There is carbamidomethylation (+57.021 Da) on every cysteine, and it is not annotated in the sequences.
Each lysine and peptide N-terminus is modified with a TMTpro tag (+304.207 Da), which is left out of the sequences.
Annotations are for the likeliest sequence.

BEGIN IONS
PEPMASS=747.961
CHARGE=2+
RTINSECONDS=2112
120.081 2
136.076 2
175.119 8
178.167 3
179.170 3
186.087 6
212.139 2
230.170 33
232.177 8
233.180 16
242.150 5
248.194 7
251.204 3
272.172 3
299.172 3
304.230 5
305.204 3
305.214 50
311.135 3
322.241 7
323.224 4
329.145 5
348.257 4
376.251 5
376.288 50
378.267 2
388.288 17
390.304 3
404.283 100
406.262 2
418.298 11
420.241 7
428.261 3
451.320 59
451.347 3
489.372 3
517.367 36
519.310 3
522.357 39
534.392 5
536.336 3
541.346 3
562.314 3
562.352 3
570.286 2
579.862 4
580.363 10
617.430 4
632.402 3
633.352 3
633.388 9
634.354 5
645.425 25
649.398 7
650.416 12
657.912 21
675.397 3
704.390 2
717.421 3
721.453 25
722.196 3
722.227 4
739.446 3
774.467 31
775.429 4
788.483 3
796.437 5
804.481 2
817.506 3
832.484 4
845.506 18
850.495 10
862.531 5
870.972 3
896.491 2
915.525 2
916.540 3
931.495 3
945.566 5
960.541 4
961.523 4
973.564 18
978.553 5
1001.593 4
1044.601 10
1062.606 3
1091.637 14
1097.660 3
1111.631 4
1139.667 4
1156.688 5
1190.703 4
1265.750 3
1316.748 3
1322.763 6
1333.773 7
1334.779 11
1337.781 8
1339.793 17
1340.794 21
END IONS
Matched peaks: 451.320: y1, 522.357: y2, 650.416: y3, 721.453: y4, 850.495: y5, 978.553: y6, 1091.637: y7, 404.283: b1, 517.367: b2, 645.425: b3, 774.467: b4, 845.506: b5, 973.564: b6, 1044.601: b7, 632.402: y3-H2O, 633.388: y3-NH3, 832.484: y5-H2O, 960.541: y6-H2O, 961.523: y6-NH3, 376.288: a1, 489.372: a2, 617.430: a3, 817.506: a5, 945.566: a6, 739.446: parent-NH3(2+), 242.150: internal LQ, 311.135: internal QEA-H2O, 329.145: internal QEA, 305.214: tag ion
Match: VLQEAQAK
Confidence: 0.99
Mods: only the fixed ones
Chemical formula: C54[13C]14H117N13[15N]4O19
Theoretical neutral mass: 1493.9063 Da
Matched intensity: 58%
Backbone bonds with an ion: 7 of 7
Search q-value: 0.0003
From protein: Transmembrane 6 superfamily member 1 (Tm6sf1, A0A8I5XWV4)
Position in protein: 202-209
Species: Rattus norvegicus
Order not shown by the fragments: none

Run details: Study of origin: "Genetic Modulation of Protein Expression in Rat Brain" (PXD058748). Material from Rattus norvegicus was analysed. Sample conditions: material: whole brain. Proteolysis: trypsin. Acquired on Orbitrap Fusion with HCD.